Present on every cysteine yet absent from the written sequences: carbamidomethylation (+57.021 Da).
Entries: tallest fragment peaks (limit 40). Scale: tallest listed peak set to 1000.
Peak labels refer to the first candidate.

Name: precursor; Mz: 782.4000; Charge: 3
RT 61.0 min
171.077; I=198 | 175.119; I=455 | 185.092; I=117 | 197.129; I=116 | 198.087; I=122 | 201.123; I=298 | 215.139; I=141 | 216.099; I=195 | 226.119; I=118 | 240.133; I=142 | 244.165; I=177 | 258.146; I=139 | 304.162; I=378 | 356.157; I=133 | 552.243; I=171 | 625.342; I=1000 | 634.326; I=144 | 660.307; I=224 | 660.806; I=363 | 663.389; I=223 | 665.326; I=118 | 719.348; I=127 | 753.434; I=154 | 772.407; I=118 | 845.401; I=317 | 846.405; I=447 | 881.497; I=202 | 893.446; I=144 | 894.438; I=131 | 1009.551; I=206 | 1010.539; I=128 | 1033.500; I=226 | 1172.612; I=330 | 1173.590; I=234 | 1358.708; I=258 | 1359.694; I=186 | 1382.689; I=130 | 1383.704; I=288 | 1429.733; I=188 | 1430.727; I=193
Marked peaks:
- 175.119: y1+
- 625.342: y6+
- 753.434: y7+
- 881.497: y8+
- 1009.551: y9+
- 1172.612: y10+
- 1358.708: y11+
- 1429.733: y12+
- 1430.727: y12+ isotope
Match: (+42.01)-ASQSVSSNLAWYQQKPGQAPR
Estimated probability: 90%
Lower-ranked matches: none in contention
PTMs: acetylation on the N-terminus
Calculated monoisotopic mass: 2344.1560 Da
Explained intensity: 33%
Backbone bonds with an ion: 8 of 20
Order not fixed by the main ion series: A1-L9, P16-P20

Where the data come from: The material is from Homo sapiens. Sample details: material: lymph node metastasis tissue; clinical group: metastatic melanoma; extract: tryptic peptides, SCX fractionated; method: nano-LC C18, Q Exactive top10 DDA; fraction: SCX fraction 100 mM KCl. The proteins had been digested by trypsin. Fragmentation method: HCD.